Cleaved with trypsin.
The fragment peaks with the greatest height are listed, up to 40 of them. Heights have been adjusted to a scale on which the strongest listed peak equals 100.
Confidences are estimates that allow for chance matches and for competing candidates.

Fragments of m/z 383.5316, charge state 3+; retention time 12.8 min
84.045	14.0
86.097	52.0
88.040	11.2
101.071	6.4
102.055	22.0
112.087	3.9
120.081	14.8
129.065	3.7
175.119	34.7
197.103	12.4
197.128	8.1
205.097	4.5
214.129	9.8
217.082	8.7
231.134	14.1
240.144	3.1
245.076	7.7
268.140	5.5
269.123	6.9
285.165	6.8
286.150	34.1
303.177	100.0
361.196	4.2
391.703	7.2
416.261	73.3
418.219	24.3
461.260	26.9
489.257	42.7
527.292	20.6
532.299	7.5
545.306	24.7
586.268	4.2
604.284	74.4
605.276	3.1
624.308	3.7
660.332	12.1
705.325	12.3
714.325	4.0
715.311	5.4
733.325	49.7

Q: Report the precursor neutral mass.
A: Evaluating 3 × (m/z − 1.00728) gives 1147.573 Da.

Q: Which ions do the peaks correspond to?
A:
m/z 175.119: y(1) +R
m/z 303.177: y(2) +Q
m/z 416.261: y(3) +I
m/z 545.306: y(4) +E
m/z 660.332: y(5) +D
m/z 214.129: b(2) +GR
m/z 361.196: b(3) +F
m/z 418.219: b(4) +G
m/z 489.257: b(5) +A
m/z 604.284: b(6) +D
m/z 733.325: b(7) +E
m/z 285.165: y(2)-H2O
m/z 286.150: y(2)-NH3
m/z 527.292: y(4)-H2O
m/z 197.103: b(2)-NH3
m/z 586.268: b(6)-H2O
m/z 715.311: b(7)-H2O
m/z 461.260: a(5)
m/z 129.065: internal GA
m/z 205.097: internal FG
m/z 217.082: internal DE-CO
m/z 245.076: internal DE
m/z 84.045: immonium E-H2O
m/z 86.097: immonium L/I
m/z 88.040: immonium D
m/z 101.071: immonium Q
m/z 102.055: immonium E
m/z 112.087: immonium R-NH3
m/z 120.081: immonium F

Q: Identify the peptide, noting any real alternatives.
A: GRFGADEIQR [near certain]

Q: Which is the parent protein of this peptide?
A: AP complex subunit beta (SMACR_06034, A0A8S8ZAG0), residues 586 to 595.

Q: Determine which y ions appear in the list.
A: y1, y2, y3, y4 and y5.

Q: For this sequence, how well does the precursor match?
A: Calc. m/z 383.5317, error -0.4 ppm.

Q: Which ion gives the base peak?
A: The signal at m/z 303.177 is annotated y(2): the last 2 residues (QR), charge 1+.